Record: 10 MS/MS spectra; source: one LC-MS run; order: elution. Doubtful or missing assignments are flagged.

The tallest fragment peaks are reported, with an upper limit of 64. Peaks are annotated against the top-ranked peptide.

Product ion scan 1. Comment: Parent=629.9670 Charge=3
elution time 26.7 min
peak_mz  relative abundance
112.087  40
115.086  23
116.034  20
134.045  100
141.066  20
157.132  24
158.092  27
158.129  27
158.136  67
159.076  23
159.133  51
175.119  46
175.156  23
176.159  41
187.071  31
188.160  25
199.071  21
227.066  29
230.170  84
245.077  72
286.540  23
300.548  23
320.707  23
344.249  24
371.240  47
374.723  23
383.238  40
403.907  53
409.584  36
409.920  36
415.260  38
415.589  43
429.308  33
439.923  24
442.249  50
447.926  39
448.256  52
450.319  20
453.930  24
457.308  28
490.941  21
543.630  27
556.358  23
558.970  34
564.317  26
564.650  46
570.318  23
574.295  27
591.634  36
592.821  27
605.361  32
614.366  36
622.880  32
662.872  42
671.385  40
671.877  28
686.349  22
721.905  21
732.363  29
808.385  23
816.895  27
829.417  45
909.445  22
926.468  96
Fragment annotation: no assignments
What it could be: unassigned

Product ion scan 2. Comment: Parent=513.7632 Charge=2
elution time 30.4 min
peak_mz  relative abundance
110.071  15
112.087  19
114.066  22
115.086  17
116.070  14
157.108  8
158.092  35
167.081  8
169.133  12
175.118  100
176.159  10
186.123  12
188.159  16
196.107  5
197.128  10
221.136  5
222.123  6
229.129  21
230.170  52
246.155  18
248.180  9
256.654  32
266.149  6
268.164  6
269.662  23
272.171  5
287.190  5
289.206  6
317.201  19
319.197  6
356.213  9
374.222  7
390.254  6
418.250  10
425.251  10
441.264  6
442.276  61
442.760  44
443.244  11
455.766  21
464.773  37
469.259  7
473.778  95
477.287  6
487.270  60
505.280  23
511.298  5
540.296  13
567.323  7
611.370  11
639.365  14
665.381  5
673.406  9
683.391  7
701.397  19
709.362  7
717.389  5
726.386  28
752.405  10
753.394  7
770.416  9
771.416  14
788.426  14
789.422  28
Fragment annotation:
175.12 → y1
246.16 → y2
442.28 → y4
317.20 → b1
418.25 → b2
157.11 → y1-H2O
158.09 → y1-NH3
229.13 → y2-NH3
425.25 → y4-NH3
511.30 → y5-H3PO4
487.27 → b3-H3PO4
683.39 → b5-H3PO4
289.21 → a1
390.25 → a2
464.77 → precursor-H3PO4^2+
268.16 → internal PVA
112.09 → Imm-R-NH3
230.17 → whole tag
What it could be: {"(tmt)-STS(ph)PVAR": "80%"}

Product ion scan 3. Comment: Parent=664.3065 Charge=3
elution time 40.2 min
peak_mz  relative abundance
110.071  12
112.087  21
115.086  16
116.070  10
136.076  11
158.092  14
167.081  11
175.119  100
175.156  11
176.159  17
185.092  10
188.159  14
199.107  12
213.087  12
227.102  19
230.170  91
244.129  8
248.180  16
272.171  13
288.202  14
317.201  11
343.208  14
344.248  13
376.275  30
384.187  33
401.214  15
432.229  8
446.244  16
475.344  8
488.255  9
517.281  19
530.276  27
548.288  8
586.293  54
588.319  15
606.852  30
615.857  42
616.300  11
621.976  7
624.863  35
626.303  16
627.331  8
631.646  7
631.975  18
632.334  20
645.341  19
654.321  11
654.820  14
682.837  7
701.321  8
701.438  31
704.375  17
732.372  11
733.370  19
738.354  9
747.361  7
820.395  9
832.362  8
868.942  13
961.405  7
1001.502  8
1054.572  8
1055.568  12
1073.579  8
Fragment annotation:
175.12 → y1
401.21 → y3
586.29 → y5
701.32 → y6
832.36 → y7
961.41 → y8
158.09 → y1-NH3
384.19 → y3-NH3
654.32 → b9-H3PO4^2+
682.84 → b10-H3PO4^2+
631.65 → precursor-H3PO4^3+
112.09 → Imm-R-NH3
230.17 → whole tag
654.82 → b9-H3PO4^2+ M+1
What it could be: {"(tmt)-RS(ph)SSFREMDGQPER": "40%", "(tmt)-RSS(ph)SFREMDGQPER": "30%", "(tmt)-RSSS(ph)FREMDGQPER": "25%"}

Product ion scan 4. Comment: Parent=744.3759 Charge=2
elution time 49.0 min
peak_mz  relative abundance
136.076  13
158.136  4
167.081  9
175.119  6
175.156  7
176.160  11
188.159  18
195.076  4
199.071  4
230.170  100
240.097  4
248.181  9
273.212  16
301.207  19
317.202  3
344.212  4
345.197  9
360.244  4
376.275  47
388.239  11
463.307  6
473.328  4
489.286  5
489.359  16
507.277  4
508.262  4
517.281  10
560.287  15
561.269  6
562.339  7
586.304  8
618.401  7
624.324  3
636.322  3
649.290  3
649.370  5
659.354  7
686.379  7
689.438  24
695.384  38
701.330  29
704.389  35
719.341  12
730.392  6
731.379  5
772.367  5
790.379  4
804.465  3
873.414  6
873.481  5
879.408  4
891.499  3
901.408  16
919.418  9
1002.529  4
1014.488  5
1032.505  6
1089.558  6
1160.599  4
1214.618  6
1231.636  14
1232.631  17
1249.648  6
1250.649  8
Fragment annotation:
376.28 → y1
489.36 → y2
618.40 → y3
689.44 → y4
804.47 → y5
301.21 → b1
388.24 → b2
517.28 → b3
873.48 → y6-H3PO4
1002.53 → y7-H3PO4
1089.56 → y8-H3PO4
586.30 → b4-H3PO4
701.33 → b5-H3PO4
772.37 → b6-H3PO4
901.41 → b7-H3PO4
1014.49 → b8-H3PO4
273.21 → a1
360.24 → a2
489.29 → a3
695.38 → precursor-H3PO4^2+
230.17 → whole tag
What it could be: {"(tmt)-ASES(ph)DAEIK(tmt)": "99%"}

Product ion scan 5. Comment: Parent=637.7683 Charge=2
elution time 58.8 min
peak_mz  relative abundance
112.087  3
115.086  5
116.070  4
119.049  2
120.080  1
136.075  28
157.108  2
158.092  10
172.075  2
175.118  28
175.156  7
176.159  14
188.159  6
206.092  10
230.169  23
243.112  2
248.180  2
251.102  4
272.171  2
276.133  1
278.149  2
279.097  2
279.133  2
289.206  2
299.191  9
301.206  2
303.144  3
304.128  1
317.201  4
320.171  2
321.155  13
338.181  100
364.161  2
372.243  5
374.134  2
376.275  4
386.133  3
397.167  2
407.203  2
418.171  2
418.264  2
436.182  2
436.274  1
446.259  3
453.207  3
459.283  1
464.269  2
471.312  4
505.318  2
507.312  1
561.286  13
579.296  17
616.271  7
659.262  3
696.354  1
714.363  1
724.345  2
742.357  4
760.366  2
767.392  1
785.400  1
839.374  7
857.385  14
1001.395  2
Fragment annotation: no assignments
What it could be: not identified

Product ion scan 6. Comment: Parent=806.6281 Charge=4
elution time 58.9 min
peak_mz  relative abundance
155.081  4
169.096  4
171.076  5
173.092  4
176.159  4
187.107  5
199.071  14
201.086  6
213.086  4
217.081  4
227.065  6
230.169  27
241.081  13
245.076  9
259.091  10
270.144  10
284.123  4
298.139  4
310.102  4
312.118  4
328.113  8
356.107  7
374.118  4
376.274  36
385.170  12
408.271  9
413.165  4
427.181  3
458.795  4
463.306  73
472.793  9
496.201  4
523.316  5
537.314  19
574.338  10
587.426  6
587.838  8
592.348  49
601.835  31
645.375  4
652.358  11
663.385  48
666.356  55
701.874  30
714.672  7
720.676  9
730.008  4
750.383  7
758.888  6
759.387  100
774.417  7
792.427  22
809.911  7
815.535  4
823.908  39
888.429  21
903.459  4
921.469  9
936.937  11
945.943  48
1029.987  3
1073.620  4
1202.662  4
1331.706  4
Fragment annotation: no assignments
What it could be: not identified

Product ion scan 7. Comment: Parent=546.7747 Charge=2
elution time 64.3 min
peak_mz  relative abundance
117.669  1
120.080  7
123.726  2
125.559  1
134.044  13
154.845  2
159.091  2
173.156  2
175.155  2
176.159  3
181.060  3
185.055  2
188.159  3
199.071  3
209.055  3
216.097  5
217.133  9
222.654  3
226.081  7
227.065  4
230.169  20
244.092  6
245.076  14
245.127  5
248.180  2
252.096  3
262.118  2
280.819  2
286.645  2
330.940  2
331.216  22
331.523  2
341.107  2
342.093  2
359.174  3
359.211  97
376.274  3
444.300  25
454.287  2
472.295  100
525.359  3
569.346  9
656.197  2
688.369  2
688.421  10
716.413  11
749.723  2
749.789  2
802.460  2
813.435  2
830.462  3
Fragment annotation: no assignments
What it could be: none found

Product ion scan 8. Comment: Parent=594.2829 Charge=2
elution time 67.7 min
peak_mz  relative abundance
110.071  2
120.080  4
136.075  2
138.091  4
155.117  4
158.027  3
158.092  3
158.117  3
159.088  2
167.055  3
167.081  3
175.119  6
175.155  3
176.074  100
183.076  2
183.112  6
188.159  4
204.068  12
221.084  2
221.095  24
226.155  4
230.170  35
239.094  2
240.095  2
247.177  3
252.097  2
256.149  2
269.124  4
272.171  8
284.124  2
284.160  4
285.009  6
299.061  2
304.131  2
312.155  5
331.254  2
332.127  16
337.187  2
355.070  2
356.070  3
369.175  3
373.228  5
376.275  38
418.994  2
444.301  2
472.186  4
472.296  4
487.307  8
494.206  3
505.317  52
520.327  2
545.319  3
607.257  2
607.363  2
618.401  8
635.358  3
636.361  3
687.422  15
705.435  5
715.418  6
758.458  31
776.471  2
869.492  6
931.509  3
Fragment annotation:
376.28 → y1
505.32 → y2
705.44 → y4
355.07 → b2
487.31 → y2-H2O
687.42 → y4-H2O
230.17 → whole tag
What it could be: {"(ac)-MT(ph)QVTEK(tmt)": "60%"}

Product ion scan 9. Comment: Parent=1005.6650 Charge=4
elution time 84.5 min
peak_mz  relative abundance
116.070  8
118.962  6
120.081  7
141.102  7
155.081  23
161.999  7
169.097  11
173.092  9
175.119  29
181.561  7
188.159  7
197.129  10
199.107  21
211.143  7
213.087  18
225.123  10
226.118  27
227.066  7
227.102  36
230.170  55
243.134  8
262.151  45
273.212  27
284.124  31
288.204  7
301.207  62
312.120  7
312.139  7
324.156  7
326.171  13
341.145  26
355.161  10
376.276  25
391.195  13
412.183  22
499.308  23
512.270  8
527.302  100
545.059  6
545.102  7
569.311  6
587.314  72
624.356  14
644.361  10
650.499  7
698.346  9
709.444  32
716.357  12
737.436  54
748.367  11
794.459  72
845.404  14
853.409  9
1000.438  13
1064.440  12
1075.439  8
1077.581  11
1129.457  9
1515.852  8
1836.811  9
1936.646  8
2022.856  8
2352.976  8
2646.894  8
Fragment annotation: no assignments
What it could be: none found

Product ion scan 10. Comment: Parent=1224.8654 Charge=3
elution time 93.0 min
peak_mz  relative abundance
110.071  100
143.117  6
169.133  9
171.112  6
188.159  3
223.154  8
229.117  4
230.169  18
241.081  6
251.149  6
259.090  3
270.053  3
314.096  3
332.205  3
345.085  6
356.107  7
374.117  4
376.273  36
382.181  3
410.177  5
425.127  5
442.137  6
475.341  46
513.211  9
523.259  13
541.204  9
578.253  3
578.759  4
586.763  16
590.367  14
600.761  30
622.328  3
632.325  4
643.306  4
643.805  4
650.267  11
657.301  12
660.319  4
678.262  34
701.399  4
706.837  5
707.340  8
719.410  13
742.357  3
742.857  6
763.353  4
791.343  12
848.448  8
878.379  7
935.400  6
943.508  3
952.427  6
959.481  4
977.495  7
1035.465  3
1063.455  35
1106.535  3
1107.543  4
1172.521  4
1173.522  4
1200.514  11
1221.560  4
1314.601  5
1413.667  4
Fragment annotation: no assignments
What it could be: unidentified

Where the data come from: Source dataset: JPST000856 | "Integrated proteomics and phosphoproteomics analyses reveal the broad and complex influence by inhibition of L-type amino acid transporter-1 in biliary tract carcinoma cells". Derived from Homo sapiens. Recorded for this sample: strain: KKU-213; material: biliary tract cancer cells; extract: IMAC phosphopeptide enrichment. Digestion: trypsin. MS instrument: Q Exactive.